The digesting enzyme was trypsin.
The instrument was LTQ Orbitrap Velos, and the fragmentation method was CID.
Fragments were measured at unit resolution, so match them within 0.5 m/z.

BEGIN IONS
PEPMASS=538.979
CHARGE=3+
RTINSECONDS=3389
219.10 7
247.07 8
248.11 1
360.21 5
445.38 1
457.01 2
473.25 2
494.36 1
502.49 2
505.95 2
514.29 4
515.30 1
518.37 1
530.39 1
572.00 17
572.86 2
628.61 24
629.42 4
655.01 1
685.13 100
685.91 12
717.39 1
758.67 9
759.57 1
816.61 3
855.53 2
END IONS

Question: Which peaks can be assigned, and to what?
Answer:
m/z 514.29: y_4+
m/z 572.00: y_10++
m/z 628.61: y_11++ +I
m/z 685.13: y_12++ +L
m/z 758.67: y_13++ +F
m/z 505.95: y_13+++
m/z 247.07: b_2+ +VF
m/z 360.21: b_3+ +L
m/z 473.25: b_4+ +I
m/z 219.10: a_2+
m/z 515.30: y_4+ isotope

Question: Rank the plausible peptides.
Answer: VFLIGNLTKDPELR (secure, 99%)

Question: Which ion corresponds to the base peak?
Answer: For m/z 685.13, the assignment is y_12++: the last 12 residues (LIGNLTKDPELR), charge 2+.

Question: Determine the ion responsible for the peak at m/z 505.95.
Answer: The peak at m/z 505.95 comes from y_13+++, that is, the last 13 residues (FLIGNLTKDPELR), charge 3+.

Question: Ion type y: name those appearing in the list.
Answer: y4, y10, y11, y12 and y13.